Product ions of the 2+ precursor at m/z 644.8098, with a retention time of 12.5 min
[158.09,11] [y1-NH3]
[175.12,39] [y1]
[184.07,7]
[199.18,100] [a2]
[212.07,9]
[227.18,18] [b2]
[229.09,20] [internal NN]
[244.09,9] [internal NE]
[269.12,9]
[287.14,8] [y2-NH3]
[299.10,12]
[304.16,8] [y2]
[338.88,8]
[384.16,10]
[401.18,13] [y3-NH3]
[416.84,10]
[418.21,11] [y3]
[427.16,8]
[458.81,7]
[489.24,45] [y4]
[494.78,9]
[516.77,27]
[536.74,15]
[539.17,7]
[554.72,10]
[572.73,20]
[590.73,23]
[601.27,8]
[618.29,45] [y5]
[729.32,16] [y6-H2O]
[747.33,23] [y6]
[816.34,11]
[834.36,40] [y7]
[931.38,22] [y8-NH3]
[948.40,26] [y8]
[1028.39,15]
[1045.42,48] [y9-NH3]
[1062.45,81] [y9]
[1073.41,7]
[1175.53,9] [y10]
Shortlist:
#1 IINNSEEANER (prob. 99%)
Modified residues: none | Calculated mass: 1287.6055 Da | Explained intensity: 72% | Protein match: DNA repair ATPase (cgR_1776, A0AB72VBL6) | Protein positions: 147-157 | Protein's organism: Corynebacterium glutamicum | Observed mass: 1287.605 Da

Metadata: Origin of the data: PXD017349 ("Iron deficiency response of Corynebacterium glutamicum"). The biological material was derived from Corynebacterium glutamicum ATCC 13032. Experimental condition: strain: ATCC 13032; genotype: wild type; material: cells; medium: glucose minimal medium; time: late exponential phase; treatment: regular iron; dose: 36 µM iron. The protein sample was treated with trypsin for digestion. The instrument in this experiment was TripleTOF 6600.